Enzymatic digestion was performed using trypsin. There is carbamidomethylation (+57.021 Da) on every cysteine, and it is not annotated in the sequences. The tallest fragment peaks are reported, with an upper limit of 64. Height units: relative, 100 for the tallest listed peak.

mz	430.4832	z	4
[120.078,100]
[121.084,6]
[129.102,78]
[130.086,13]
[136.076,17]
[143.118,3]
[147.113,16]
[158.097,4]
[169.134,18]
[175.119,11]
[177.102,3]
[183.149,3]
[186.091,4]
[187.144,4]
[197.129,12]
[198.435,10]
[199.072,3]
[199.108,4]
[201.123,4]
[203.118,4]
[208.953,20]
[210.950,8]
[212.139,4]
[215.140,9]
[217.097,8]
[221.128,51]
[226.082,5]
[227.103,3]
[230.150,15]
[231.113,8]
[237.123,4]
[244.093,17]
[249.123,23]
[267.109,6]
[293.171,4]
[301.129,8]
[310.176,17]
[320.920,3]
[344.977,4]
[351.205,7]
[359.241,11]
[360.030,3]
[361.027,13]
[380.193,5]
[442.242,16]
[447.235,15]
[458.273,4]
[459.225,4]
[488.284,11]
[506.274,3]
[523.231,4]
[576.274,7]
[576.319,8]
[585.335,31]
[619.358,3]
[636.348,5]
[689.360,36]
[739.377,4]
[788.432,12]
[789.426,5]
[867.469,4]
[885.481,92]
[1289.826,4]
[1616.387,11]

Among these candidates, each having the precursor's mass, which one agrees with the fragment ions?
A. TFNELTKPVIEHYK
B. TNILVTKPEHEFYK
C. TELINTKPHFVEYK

Chosen: A (TFNELTKPVIEHYK).

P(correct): 99%
Interpreted peaks: immonium F (120.078); y1-H2O (129.102); y1-NH3 (130.086); immonium Y (136.076); y1 (147.113); int PV-CO (169.134); int LT-CO (187.144); int PV (197.129); int TK-H2O (212.139); int LT (215.140); a2 (221.128); int NE-H2O (226.082); int TK (230.150); b2-H2O (231.113); int NE (244.093); b2 (249.123); int EH (267.109); int HY (301.129); y2 (310.176); int IEH (380.193); y3 (447.235); y4 (576.274); y5 (689.360); int PVIEHY (739.377); y6 (788.432); y7-H2O (867.469); y7 (885.481)